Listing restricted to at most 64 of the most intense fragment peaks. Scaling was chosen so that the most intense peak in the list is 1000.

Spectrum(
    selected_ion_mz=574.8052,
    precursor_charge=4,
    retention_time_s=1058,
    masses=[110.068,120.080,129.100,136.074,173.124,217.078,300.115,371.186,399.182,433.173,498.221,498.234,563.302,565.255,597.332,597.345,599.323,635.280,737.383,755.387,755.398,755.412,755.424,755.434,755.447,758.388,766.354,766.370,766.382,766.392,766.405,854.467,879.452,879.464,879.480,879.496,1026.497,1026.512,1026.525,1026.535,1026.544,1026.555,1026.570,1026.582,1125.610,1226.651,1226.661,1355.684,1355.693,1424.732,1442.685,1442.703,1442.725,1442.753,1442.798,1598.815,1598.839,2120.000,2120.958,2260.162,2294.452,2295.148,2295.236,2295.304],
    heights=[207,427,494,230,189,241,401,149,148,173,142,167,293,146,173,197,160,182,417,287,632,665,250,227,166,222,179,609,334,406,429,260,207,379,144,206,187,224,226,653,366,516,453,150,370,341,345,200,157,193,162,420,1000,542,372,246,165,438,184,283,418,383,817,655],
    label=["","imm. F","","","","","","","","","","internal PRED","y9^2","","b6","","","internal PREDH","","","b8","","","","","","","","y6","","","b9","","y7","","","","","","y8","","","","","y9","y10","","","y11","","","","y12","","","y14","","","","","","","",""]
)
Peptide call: NGKPVTTGVSETVFLPREDHL [0.99]
Calculated mass: 2295.1859 Da
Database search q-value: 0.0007
Protein match: HLA class II histocompatibility antigen, DR alpha chain (HLA-DRA, P01903)
Protein positions: 149-169
Organism: Homo sapiens
Measured neutral mass: 2295.192 Da
Stretches of unproven order: N1-T6, P16-L21

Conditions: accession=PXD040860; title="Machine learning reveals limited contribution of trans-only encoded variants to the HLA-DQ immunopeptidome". The origin of the sample is Homo sapiens. Conditions of this sample: run type: fraction series; strain: IHW09060; material: HLA-homozygous B lymphoblastoid cells; medium: RPMI with 15% fetal bovine serum and sodium pyruvate; extract: HLA-DQ-bound peptides (SPVL3 antibody affinity eluate); fraction: RP-HPLC fraction 22. The peptides were not produced by a protease digestion step. For these measurements the instrument was TripleTOF 5600.